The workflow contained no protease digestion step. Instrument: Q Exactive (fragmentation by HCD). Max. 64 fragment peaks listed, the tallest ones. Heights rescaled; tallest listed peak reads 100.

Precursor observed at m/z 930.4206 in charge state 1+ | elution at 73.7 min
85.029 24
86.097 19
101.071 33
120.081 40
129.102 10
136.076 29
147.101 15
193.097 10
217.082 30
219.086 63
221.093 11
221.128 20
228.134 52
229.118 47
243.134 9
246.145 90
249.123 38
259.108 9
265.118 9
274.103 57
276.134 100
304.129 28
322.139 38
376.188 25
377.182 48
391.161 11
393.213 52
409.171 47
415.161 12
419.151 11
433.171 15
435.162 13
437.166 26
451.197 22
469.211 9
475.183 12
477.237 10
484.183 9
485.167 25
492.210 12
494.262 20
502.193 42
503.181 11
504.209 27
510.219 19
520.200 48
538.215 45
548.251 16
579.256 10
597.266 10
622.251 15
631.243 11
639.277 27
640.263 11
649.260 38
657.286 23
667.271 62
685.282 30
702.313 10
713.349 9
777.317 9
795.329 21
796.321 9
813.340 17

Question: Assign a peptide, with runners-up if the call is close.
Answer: SEGYTFQV
ID confidence: 0.99

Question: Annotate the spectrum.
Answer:
246.145 y2
667.271 b6-18
274.103 b3
393.213 y3
228.134 y2-18
520.200 b5-18
377.182 internal-TFQ
409.171 a4
538.215 b5
120.081 imm(F)
322.139 internal-GYT
101.071 imm(Q)
685.282 b6
217.082 b2
136.076 imm(Y)
304.129 internal-GYT-18
437.166 b4
657.286 a6
795.329 b7-18
494.262 y4
510.219 a5
813.340 b7
419.151 b4-18
477.237 y4-17
469.211 internal-GYTF
796.321 b7-17

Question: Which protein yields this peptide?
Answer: Importin subunit alpha-1 (KPNA2, P52292), residues 512 to 519.

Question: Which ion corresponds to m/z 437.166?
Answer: Ion: b4. m/z: 437.166. Corresponds to the first 4 residues (SEGY), charge 1+.

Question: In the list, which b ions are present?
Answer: b2, b3, b4, b5, b6 and b7.

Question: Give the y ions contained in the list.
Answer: y2, y3 and y4.